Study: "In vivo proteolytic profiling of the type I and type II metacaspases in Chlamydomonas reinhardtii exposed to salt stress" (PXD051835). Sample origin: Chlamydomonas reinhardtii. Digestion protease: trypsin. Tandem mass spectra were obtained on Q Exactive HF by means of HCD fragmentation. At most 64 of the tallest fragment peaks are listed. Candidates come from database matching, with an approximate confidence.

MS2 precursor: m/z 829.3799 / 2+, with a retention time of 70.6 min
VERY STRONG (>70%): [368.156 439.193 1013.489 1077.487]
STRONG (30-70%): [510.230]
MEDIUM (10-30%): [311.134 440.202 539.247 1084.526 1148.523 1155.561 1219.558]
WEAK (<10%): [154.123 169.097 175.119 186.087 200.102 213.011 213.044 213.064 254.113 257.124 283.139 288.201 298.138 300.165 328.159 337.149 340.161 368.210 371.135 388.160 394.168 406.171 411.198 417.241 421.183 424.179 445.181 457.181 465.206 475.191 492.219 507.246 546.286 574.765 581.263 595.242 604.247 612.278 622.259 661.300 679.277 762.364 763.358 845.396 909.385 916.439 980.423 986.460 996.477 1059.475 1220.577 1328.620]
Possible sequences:
1. (pyro)-QAAGGAAAPAM(ox)TDEELR (0.99)
Modifications: cyclisation to pyroglutamate on the N-terminus and oxidation on M11
Chemical formula: C67H108N20O27S
Calculated monoisotopic mass: 1656.7413 Da
Error: +2.3 ppm
Share of listed intensity explained: 85%
Cleavages seen: 13 of 16
Protein: Transcription factor 25 (CHLRE_11g467639v5, A0A2K3D7J0)
Residues: 684-700
Taxon: Chlamydomonas reinhardtii
Precursor neutral mass: 1656.745 Da
Fragment ions:
439.193 b(6)
1013.489 y(9)-CH4SO
1077.487 y(9)
368.156 b(5)
510.230 b(7)
1084.526 y(10)-CH4SO
1148.523 y(10)
539.247 y(9) 2+
1155.561 y(11)-CH4SO
1219.558 y(11)
311.134 b(4)
411.198 a(6)
546.286 y(4)
340.161 a(5)
175.119 y(1)
762.364 y(6)
288.201 y(2)
574.765 y(10) 2+
980.423 y(8)
507.246 y(9)-CH4SO 2+
1059.475 y(9)-H2O
661.300 b(9)-NH3
169.097 internal AP
254.113 b(3)
845.396 y(7)-CH4SO
909.385 y(7)
581.263 b(8)
186.087 internal AGG
257.124 internal AAGG
283.139 a(4)
916.439 y(8)-CH4SO
417.241 y(3)
421.183 b(6)-H2O
200.102 internal AAG
492.219 b(7)-H2O